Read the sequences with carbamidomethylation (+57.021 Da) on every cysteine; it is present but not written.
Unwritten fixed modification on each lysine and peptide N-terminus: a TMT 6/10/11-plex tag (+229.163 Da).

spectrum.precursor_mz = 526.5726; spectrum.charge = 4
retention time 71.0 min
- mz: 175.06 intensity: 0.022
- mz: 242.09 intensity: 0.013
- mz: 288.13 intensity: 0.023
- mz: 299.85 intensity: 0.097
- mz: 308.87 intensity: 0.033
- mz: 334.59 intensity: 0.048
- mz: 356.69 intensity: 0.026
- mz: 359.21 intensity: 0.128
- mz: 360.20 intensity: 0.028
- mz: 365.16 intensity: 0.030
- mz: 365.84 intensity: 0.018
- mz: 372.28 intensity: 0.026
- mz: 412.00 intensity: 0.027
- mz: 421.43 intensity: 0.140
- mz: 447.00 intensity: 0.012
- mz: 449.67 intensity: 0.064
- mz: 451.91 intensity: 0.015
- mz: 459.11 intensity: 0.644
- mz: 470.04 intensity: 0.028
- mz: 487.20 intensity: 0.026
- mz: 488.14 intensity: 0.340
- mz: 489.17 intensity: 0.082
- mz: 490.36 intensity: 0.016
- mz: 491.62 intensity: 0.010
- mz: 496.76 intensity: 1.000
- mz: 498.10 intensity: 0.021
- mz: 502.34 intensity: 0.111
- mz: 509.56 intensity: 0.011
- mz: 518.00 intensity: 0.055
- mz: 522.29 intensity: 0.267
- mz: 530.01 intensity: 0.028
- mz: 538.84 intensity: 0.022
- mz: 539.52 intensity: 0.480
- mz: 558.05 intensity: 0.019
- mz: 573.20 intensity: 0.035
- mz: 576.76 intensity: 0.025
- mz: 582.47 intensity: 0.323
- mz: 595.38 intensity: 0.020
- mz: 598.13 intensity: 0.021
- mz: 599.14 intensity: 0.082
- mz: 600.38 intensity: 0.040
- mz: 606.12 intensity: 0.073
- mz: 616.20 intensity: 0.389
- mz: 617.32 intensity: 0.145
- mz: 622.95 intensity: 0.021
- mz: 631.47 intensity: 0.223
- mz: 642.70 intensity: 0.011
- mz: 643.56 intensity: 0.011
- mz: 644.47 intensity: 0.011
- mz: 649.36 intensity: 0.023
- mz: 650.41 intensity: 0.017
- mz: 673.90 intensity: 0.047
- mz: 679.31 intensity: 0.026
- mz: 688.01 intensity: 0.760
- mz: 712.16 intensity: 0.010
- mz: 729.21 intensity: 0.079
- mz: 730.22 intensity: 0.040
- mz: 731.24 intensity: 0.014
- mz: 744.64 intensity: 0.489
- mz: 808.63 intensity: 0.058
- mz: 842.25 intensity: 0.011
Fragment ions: 496.76 -> b8+++; 688.01 -> b7++; 459.11 -> b7+++; 744.64 -> b8++; 539.52 -> b9+++; 616.20 -> y5+; 488.14 -> y4+; 582.47 -> b10+++; 522.29 -> precursor-H2O++++; 631.47 -> b6++; 617.32 -> y5+ 13C; 421.43 -> b6+++ or y7++; 359.21 -> y3+; 599.14 -> y5-NH3+; 489.17 -> y4+ 13C; 729.21 -> y6+; 808.63 -> b9++; 730.22 -> y6+ 13C; 365.16 -> y6++; 360.20 -> y3+ 13C; 288.13 -> y2+; 175.06 -> y1+; 598.13 -> y5-H2O+
First choice: KREELFLLQEALR 0.99
PTMs: only the fixed ones; Calculated mass: 2102.2618 Da; Share of listed intensity explained: 84%; Source protein: Kinesin-like protein KIF21B (Kif21b, Q9QXL1); Species: Mus musculus; Order not shown by the fragments: K1-F6

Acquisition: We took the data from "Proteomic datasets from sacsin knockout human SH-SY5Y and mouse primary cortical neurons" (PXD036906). Source species: Mus musculus. The peptides come from proteins digested with trypsin. Fragmented by CID. Expect fragment mass errors of up to 0.5 m/z.